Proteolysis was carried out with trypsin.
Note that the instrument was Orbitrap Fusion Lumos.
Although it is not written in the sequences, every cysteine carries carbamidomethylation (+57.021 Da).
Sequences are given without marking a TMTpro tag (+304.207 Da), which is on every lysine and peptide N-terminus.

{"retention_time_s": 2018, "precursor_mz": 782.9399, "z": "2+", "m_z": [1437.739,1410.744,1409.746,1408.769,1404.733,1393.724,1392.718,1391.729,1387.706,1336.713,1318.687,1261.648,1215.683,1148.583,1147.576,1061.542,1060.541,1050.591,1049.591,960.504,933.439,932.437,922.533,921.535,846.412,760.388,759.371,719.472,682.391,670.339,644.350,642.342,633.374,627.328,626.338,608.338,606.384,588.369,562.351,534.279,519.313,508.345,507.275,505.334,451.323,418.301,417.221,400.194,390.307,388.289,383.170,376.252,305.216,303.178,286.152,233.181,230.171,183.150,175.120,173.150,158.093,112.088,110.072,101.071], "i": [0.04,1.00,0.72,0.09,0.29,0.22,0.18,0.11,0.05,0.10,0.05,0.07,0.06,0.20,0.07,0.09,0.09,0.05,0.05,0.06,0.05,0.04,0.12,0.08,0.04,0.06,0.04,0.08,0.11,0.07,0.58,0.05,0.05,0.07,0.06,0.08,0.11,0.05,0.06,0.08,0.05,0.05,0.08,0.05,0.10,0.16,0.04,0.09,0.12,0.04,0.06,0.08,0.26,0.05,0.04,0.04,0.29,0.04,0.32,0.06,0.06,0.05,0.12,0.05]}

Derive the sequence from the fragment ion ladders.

Neutral mass 1563.865 Da (precursor m/z 782.9399, 2+).

y fragments, read from the C-terminus, starting with one water and one proton (19.018):
y1 175.120: +156.102 = R
y2 303.178: +128.058 = Q
y3 417.221: +114.043 = N
y5 644.350: +227.129 = possibly A + R, or L/I + N, or Q + V (order not shown)
y6 759.371: +115.021 = D
y7 846.412: +87.041 = S
y9 1060.541: +214.129 = possibly L/I + T (order not shown)
y10 1147.576: +87.035 = S
Going from the last y ion to the whole peptide (MH+): 417.30 = L/I with the terminal +304.21

The b-ion series, read from the N-terminus, with a start of 1.007 (one proton):
b1 418.301: +417.294 = L/I with the terminal +304.21
b2 505.334: +87.033 = S
b3 606.384: +101.050 = T
b4 719.472: +113.088 = L/I
b6 921.535: +202.063 = possibly A + M, or D + S (order not shown)
b7 1049.591: +128.056 = Q

From b 1049.591, y 417.221 and the neutral mass: 99.07 = V

The matching sequence is LSTLSDQVNQR, which has a calculated mass of 1563.854 Da. These steps cannot tell L from I.

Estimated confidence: 0.99
Peak assignments: {"immonium Q": 101.071, "immonium R-NH3": 112.088, "y1-NH3": 158.093, "y1": 175.120, "y2-NH3": 286.152, "y2": 303.178, "intact tag": 305.216, "a1": 390.307, "y3-NH3": 400.194, "y3": 417.221, "b1": 418.301, "b2": 505.334, "b3-H2O": 588.369, "b3": 606.384, "y5-NH3": 627.328, "y5": 644.350, "b4": 719.472, "y6": 759.371, "y7": 846.412, "b6": 921.535, "b7": 1049.591, "b7 isotope": 1050.591, "y9": 1060.541, "y9 isotope": 1061.542, "y10": 1147.576}